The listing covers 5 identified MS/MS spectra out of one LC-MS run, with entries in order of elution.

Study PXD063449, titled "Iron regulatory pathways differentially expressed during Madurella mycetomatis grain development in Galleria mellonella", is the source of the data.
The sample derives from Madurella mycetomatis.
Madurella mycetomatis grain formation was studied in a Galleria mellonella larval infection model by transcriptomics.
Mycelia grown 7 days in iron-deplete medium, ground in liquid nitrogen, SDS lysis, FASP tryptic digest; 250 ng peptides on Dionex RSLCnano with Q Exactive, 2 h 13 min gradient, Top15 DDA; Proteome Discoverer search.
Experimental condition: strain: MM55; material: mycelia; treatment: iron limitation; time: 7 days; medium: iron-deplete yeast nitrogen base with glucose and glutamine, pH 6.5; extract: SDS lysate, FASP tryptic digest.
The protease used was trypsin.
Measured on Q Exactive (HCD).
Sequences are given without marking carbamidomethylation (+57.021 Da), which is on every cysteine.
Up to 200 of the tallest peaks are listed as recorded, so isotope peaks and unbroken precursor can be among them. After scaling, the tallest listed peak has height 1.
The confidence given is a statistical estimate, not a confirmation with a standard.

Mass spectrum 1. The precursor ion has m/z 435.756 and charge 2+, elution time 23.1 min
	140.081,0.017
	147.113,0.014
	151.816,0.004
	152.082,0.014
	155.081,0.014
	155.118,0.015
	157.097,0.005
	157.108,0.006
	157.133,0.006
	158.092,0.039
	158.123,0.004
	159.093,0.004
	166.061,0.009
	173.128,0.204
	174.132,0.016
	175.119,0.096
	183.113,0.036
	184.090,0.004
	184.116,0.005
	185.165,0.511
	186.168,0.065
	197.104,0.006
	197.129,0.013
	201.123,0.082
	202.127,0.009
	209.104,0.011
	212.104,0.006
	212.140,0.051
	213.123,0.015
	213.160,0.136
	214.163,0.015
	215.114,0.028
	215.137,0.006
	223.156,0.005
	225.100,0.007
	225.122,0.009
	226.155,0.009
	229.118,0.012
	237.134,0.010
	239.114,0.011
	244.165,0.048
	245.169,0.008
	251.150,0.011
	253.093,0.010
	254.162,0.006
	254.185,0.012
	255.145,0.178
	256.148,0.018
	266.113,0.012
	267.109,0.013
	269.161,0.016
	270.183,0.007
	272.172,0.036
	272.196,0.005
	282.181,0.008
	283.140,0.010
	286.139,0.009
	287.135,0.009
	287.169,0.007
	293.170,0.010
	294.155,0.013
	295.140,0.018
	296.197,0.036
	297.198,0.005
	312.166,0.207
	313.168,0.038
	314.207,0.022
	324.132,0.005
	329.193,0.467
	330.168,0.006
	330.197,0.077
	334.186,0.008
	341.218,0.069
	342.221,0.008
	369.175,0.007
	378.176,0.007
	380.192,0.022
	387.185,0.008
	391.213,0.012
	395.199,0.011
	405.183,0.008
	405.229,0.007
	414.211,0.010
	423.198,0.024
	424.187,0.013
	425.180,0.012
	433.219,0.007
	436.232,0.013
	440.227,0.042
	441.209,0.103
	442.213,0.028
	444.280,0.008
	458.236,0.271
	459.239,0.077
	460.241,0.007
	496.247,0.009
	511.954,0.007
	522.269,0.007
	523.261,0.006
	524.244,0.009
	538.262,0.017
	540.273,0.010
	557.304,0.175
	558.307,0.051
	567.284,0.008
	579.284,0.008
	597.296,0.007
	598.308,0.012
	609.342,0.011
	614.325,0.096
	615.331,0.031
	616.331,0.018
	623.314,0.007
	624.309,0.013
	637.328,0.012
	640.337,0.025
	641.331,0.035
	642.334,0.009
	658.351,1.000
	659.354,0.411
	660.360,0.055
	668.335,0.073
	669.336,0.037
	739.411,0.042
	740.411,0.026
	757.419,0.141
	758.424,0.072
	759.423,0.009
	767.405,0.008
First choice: LVTVEGPR
Reliability: confident
Also possible: -
PTMs: none; Theoretical neutral mass: 869.4971 Da; Protein match: Large ribosomal subunit protein uL6 alpha-beta domain-containing protein (MMYC01_203019, A0A175W821); Protein positions: 75-82; Organism: Madurella mycetomatis
Fragment matches: 658.351 [y6+], 185.165 [a2+], 329.193 [y3+], 659.354 [y6+ 13C], 458.236 [y4+], 312.166 [y3-NH3+], 173.128 [int(VT-CO)], 255.145 [y2-NH3+], 557.304 [y5+], 757.419 [y7+], 213.160 [b2+], 441.209 [y4-NH3+], 175.119 [y1+], 201.123 [int(VT)], 459.239 [y4+ 13C], 330.197 [y3+ 13C], 758.424 [y7+ 13C], 186.168 [a2+ 13C], 660.360 [y6+ 13C2], 558.307 [y5+ 13C], 440.227 [y4-H2O+], 739.411 [y7-H2O+], 158.092 [y1-NH3+], 313.168 [y3-NH3+ 13C], 296.197 [b3-H2O+], 183.113 [int(VT-H2O)], 272.172 [y2+], 641.331 [y6-NH3+], 442.213 [y4-NH3+ 13C], 740.411 [y7-H2O+ 13C], 640.337 [y6-H2O+], 314.207 [b3+], 256.148 [y2-NH3+ 13C], 174.132 [int(VT-CO) 13C], 214.163 [b2+ 13C], 155.081 [int(GP)], 229.118 [int(VE)], 540.273 [y5-NH3+], 642.334 [y6-NH3+ 13C], 202.127 [int(VT) 13C], 286.139 [int(VEG)], 759.423 [y7+ 13C2], 387.185 [int(TVEG)], 460.241 [y4+ 13C2], 330.168 [int(TVE)], 157.108 [y1-H2O+], 254.162 [y2-H2O+], 184.116 [int(VT-H2O) 13C], 297.198 [b3-H2O+ 13C]

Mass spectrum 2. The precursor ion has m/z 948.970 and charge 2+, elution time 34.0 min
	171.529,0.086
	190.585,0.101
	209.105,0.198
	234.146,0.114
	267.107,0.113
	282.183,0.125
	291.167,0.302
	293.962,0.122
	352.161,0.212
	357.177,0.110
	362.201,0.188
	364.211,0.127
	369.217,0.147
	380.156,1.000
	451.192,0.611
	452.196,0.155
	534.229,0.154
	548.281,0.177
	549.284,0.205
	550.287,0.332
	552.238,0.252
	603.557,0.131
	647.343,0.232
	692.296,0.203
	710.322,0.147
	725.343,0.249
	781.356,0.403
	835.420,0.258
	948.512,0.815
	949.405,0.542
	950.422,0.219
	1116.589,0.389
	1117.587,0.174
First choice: [Acetyl]-AEHATTGAPALSTNIESGK
Reliability: fairly confident
Also possible: -
PTMs: acetylation on the N-terminus; Theoretical neutral mass: 1895.9225 Da; Protein match: Plasma membrane ATPase (MMYC01_206915, A0A175VWV0); Protein positions: 2-20; Organism: Madurella mycetomatis
Fragment matches: 380.156 [b3+], 451.192 [b4+], 781.356 [b8+], 1116.589 [y11+], 550.287 [y11-NH3++], 291.167 [y3+], 835.420 [y8+], 552.238 [b5+], 647.343 [y6+], 352.161 [a3+], 692.296 [b7-H2O+], 209.105 [int(HA)], 1117.587 [y11+ 13C], 452.196 [b4+ 13C], 534.229 [b5-H2O+], 369.217 [int(PALS)], 710.322 [b7+], 282.183 [int(PAL)], 267.107 [int(EH)], 357.177 [int(NIE)]

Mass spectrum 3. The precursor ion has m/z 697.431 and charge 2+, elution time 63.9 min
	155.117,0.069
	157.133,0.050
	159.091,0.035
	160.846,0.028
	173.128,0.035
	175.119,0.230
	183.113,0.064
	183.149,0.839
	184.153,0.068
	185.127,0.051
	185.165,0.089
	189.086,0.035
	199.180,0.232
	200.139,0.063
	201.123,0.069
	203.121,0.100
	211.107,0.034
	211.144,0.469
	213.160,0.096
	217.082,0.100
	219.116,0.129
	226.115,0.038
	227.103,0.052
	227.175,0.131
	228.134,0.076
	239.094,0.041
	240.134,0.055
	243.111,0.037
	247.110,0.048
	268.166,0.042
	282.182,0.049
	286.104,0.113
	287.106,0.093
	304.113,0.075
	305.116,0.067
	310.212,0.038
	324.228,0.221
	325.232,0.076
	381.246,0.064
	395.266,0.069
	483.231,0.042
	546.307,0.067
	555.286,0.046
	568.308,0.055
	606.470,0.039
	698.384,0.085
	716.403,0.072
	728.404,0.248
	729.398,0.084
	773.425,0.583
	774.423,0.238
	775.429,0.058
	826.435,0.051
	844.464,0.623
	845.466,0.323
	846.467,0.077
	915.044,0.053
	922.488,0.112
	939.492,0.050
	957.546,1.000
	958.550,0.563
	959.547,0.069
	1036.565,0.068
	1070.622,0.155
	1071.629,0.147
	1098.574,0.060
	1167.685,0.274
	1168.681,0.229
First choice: LLPILAGSQNLVR
Reliability: confident
Also possible: -
PTMs: none; Theoretical neutral mass: 1392.8453 Da; Protein match: Nonsense-mediated mRNA decay protein 5 (MMYC01_208318, A0A175VXH3); Protein positions: 93-105; Organism: Madurella mycetomatis
Fragment matches: 957.546 [y9+], 183.149 [int(LP-CO)], 844.464 [y8+], 773.425 [y7+], 958.550 [y9+ 13C], 211.144 [int(LP)], 845.466 [y8+ 13C], 1167.685 [y11+], 774.423 [y7+ 13C], 199.180 [a2+], 175.119 [y1+], 1168.681 [y11+ 13C], 324.228 [b3+], 1070.622 [y10+], 1071.629 [y10+ 13C], 227.175 [b2+], 213.160 [int(LV)], 185.165 [int(LV-CO)], 846.467 [y8+ 13C2], 325.232 [b3+ 13C], 228.134 [int(NL)], 716.403 [y6+], 959.547 [y9+ 13C2], 395.266 [int(PILA)], 184.153 [int(LP-CO) 13C], 200.139 [int(NL-CO)], 775.429 [y7+ 13C2], 185.127 [int(LA)], 157.133 [int(LA-CO)], 243.111 [int(QN)]

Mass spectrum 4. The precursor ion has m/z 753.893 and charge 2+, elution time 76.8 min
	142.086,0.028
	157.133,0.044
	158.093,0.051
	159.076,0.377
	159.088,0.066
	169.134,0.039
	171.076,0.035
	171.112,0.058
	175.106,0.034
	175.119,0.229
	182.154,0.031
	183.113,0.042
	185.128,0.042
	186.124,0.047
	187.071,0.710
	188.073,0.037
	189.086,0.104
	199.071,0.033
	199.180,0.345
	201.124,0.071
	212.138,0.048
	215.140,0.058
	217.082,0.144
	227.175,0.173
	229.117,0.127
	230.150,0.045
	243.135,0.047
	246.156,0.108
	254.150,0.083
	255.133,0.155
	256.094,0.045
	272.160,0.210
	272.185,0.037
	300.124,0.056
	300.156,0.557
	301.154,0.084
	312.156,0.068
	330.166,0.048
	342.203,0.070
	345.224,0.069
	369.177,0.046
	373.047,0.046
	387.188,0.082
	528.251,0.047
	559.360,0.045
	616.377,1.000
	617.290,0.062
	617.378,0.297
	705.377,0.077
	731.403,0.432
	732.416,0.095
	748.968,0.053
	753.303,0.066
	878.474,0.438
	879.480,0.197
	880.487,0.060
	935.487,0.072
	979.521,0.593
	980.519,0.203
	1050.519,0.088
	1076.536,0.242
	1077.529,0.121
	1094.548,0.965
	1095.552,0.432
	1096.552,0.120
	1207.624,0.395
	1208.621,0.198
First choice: DALLDTFDGTLVAR
Reliability: confident
Also possible: -
PTMs: none; Theoretical neutral mass: 1505.7726 Da; Protein match: Outer spore wall protein RRT8 (MMYC01_200806, A0A175WHS6); Protein positions: 128-141; Organism: Madurella mycetomatis
Fragment matches: 616.377 [y6+], 1094.548 [y10+], 187.071 [b2+], 979.521 [y9+], 300.156 [b3+], 878.474 [y8+], 1095.552 [y10+ 13C], 731.403 [y7+], 1207.624 [y11+], 159.076 [a2+], 199.180 [int(LL-CO)], 617.378 [y6+ 13C], 1076.536 [y10-H2O+], 175.119 [y1+], 272.160 [a3+], 980.519 [y9+ 13C], 1208.621 [y11+ 13C], 879.480 [y8+ 13C], 227.175 [int(LL)], 217.082 [int(DT)], 229.117 [int(LD)], 1096.552 [y10+ 13C2], 246.156 [y2+], 189.086 [int(DT-CO)], 387.188 [int(DGTL)], 201.124 [int(LD-CO)], 342.203 [int(LLD)], 345.224 [y3+], 312.156 [int(LDT-H2O)], 880.487 [y8+ 13C2], 215.140 [int(TL)], 171.112 [int(VA)], 158.093 [y1-NH3+], 330.166 [int(LDT)], 559.360 [y5+], 157.133 [int(AL-CO)], 185.128 [int(AL)], 188.073 [b2+ 13C], 199.071 [int(DT-H2O)]

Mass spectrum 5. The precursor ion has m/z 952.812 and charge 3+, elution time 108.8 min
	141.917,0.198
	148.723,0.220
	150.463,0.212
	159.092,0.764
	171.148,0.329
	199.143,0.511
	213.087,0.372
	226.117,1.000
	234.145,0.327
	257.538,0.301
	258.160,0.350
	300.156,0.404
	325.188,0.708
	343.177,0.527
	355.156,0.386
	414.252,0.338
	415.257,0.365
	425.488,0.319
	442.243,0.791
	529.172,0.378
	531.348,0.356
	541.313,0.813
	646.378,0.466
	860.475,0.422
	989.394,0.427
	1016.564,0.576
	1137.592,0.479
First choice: VVGWVVPQVMEAWDDEGVDVDALLSK
Reliability: fairly confident
Also possible: -
PTMs: none; Theoretical neutral mass: 2855.4051 Da; Protein match: ATP-dependent RNA helicase DDX42 (MMYC01_200648, A0A175WGF8); Protein positions: 482-507; Organism: Madurella mycetomatis
Fragment matches: 226.117 [int(PQ)], 541.313 [b5+], 442.243 [b4+], 159.092 [imm W], 325.188 [int(VPQ)], 1016.564 [y10+], 343.177 [int(VGW)], 199.143 [b2+], 646.378 [y6+], 860.475 [y8+], 300.156 [int(DAL)], 531.348 [y5+], 414.252 [a4+], 171.148 [a2+], 234.145 [y2+]